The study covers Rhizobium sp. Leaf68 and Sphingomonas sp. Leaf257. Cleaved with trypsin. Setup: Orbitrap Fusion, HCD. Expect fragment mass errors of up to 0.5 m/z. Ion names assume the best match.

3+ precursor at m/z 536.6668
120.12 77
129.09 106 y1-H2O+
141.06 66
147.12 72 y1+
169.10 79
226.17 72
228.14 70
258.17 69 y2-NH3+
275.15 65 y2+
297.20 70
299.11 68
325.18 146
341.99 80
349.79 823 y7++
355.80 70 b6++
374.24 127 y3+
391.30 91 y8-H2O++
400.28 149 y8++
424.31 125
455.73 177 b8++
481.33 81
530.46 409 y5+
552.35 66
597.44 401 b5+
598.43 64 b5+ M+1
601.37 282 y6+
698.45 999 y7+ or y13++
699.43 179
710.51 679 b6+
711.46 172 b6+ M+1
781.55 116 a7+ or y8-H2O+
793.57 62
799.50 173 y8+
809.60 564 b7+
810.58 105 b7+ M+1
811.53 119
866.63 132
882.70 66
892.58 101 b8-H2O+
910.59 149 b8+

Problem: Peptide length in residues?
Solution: Its length is 15 residues.

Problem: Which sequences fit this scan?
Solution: {"VLRLDLVTPAGVVQK": "99%"}

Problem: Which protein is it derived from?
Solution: TonB-dependent receptor (N4G62_00160, A0ABU5LKI1, Sphingomonas sanguinis), residues 855 to 869 (other genes whose proteins hold it: 4).

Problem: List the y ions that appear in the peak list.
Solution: y1, y2, y3, y5, y6, y7 and y8.